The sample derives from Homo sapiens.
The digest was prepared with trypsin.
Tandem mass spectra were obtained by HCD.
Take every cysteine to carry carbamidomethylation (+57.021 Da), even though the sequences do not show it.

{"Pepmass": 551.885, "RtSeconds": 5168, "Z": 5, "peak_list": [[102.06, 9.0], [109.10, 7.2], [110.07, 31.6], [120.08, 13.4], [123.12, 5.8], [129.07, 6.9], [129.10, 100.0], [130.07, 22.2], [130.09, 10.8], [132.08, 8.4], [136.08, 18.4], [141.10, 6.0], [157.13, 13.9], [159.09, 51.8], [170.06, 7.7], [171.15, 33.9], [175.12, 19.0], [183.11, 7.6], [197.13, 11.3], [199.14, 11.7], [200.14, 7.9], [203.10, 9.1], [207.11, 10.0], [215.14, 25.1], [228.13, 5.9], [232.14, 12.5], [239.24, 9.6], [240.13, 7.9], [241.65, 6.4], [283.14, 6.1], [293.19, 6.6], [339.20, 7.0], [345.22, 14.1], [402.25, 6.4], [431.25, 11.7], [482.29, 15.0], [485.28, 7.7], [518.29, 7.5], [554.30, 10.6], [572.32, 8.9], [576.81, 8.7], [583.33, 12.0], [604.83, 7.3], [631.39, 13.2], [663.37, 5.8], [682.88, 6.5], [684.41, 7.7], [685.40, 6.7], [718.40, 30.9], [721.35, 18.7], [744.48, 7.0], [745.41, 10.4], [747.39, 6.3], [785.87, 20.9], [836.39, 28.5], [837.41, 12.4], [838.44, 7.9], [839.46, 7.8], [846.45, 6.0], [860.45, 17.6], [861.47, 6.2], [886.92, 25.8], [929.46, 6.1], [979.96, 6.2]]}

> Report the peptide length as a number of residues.
Number of residues: 24.

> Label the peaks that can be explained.
mz,ion
175.12,y1 +R
232.14,y2 +G
345.22,y3 +I
482.29,y4 +H
241.65,y4 2+
583.33,y5 +T
228.13,y6 3+ +V
576.81,y10 2+
721.35,y12 2+ +CE
785.87,y13 2+ +E
836.39,y14 2+ +T
886.92,y15 2+ +T
979.96,y16 2+ +W
200.14,b2 +AK
684.41,b7
183.11,b2-NH3
240.13,b3-NH3
120.08,b3-H2O 2+
102.06,immonium E
110.07,immonium H
159.09,immonium W

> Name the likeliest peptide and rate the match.
- AKGDKIAIWTTECENREAVTHIGR | 99%

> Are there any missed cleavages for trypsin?
Cleavage was missed after K2, K5 and R16, for a total of 3.